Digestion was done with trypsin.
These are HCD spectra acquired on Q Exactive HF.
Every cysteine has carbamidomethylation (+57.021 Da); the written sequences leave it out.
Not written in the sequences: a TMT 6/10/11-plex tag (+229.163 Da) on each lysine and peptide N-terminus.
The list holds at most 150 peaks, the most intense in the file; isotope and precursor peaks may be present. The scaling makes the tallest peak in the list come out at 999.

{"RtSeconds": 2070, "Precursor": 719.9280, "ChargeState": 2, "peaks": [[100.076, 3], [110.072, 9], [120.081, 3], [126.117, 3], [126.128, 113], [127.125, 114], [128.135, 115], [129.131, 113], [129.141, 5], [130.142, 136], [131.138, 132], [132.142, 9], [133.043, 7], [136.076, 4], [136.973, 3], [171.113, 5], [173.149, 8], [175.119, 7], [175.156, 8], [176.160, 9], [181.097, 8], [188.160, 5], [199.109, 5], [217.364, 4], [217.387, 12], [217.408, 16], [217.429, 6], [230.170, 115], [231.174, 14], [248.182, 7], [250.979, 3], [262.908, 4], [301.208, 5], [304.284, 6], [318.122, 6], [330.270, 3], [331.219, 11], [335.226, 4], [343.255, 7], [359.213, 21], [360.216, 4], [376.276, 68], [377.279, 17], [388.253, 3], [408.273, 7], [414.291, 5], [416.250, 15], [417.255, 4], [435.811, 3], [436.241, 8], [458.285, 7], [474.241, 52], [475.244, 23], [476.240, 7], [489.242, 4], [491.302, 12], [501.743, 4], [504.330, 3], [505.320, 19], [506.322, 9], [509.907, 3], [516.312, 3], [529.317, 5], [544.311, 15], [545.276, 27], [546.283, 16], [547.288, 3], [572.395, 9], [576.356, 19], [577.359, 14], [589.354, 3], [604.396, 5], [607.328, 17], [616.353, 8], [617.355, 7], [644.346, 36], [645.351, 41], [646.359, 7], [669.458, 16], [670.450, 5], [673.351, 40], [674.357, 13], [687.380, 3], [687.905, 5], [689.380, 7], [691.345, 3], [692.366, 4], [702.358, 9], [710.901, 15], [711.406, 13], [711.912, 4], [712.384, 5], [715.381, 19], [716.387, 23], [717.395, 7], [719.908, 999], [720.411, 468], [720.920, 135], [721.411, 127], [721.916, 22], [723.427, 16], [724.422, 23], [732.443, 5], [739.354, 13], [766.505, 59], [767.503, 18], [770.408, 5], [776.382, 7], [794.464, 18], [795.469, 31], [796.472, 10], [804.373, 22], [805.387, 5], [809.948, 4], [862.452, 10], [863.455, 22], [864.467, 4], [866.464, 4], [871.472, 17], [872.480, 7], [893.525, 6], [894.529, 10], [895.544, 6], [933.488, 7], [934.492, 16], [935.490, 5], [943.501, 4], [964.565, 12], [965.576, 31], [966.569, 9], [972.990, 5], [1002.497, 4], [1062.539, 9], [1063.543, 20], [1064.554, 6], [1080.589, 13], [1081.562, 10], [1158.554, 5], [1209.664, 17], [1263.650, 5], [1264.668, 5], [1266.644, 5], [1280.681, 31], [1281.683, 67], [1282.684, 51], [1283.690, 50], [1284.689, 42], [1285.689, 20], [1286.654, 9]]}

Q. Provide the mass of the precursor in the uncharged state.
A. The value is 1437.841 Da, the product of (m/z − 1.00728) and 2.

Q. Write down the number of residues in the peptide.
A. Residue count: 8.

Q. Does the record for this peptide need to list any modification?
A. No modification to report.

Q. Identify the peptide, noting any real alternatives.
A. WQEPPPVK, 99%

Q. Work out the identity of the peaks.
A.
130.14  reporter ion
131.14  reporter ion
128.14  reporter ion
230.17  tag ion
127.13  reporter ion
129.13  reporter ion
126.13  reporter ion
376.28  y1
766.51  y5
645.35  a3
673.35  b3
767.50  y5 isotope
377.28  y1 isotope
669.46  y4
544.31  b2
416.25  b1
231.17  tag ion isotope
674.36  b3 isotope
572.40  y3
132.14  reporter ion isotope
646.36  a3 isotope
895.54  y6
129.14  reporter ion
770.41  b4
417.26  b1 isotope
335.23  y4²⁺
516.31  a2
388.25  a1
126.12  reporter ion
Further peaks fit a co-eluting peptide: EDAVAFAEK (2+), giving b2 474.24, y2 505.32, b3 545.28, y3 576.36, b4 644.35, b5 715.38, y4 723.43, y5 794.46, b6 862.45, y6 893.53, b7 933.49, y7 964.57